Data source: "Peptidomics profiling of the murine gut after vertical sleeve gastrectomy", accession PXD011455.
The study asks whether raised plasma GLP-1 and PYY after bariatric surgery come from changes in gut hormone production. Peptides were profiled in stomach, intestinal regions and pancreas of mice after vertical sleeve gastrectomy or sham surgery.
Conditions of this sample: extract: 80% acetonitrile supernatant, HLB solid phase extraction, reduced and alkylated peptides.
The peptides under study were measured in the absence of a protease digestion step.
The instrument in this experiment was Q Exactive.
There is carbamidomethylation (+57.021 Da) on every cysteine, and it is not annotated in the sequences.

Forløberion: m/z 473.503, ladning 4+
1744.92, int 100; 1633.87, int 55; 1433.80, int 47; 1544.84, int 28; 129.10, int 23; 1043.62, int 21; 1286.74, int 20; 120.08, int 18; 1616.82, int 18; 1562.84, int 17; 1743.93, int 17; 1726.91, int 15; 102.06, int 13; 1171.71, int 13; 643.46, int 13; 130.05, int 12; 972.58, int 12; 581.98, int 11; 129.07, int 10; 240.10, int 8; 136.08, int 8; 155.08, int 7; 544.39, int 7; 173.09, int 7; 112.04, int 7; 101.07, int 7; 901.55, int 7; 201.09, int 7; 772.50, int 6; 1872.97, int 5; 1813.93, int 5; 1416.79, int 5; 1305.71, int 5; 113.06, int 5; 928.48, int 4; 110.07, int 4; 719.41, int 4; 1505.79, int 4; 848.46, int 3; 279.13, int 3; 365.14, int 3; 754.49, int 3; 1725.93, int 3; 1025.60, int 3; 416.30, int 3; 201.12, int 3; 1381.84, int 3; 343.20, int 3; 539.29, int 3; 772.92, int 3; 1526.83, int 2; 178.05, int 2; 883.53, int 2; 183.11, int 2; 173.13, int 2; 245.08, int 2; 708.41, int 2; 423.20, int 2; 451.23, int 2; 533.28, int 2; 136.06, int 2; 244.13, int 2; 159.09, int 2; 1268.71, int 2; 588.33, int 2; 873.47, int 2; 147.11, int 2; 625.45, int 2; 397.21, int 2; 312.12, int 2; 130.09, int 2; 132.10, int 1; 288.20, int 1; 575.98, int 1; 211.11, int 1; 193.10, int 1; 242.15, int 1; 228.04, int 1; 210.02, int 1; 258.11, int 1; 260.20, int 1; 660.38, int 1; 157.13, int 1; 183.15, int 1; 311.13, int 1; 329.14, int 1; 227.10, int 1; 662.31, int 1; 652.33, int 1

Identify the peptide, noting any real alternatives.
* (+42.01)-SQAEFDKAAEEVKRLK (0.99)

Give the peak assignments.
147.11 -> y1, 260.20 -> y2, 416.30 -> y3, 544.39 -> y4, 643.46 -> y5, 772.50 -> y6, 901.55 -> y7, 972.58 -> y8, 1043.62 -> y9, 1171.71 -> y10, 1286.74 -> y11, 1433.80 -> y12, 1562.84 -> y13, 1633.87 -> y14, 130.05 -> b1, 258.11 -> b2, 329.14 -> b3, 129.10 -> y1-H2O, 130.09 -> y1-NH3, 754.49 -> y6-H2O, 883.53 -> y7-H2O, 1025.60 -> y9-H2O, 1416.79 -> y12-NH3, 708.41 -> y12-H2O++, 1544.84 -> y13-H2O, 772.92 -> y13-H2O++, 1743.93 -> y15-H2O, 240.10 -> b2-H2O, 311.13 -> b3-H2O, 312.12 -> b3-NH3, 102.06 -> a1, 173.09 -> int AE-CO, 201.09 -> int AE, 244.13 -> int DK, 120.08 -> imm F

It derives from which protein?
Acyl-CoA-binding protein (Dbi, P31786), residues 2 to 17.